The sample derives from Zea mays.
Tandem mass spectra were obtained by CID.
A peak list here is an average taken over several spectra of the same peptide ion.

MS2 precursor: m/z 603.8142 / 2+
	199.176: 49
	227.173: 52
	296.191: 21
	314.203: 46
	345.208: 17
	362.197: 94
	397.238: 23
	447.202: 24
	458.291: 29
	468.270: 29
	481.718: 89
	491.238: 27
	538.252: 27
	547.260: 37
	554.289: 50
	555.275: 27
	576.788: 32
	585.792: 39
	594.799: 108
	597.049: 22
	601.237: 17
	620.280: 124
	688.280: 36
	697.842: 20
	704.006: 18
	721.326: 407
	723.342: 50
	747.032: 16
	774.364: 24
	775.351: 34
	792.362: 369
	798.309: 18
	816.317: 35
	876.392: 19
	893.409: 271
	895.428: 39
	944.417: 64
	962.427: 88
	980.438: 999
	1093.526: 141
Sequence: LLSTATEESQK - very high
Chemical formula: C50H87N13O21
Explained intensity: 82%
Cleavages seen: 8 of 10
From protein: tRNA (guanine-N(7)-)-methyltransferase (B6SHG7)
Order not shown by the fragments: S9-K11
Matched peaks: y3 at 362.197, y4 at 491.238, y5 at 620.280, y6 at 721.326, y7 at 792.362, y8 at 893.409, y9 at 980.438, y10 at 1093.526, y10++ at 547.260, b2 at 227.173, b3 at 314.203, y9-H2O at 962.427, y9-H2O++ at 481.718, b3-H2O at 296.191, b4-H2O at 397.238, b5-H2O at 468.270, a2 at 199.176, p-H2O++ at 594.799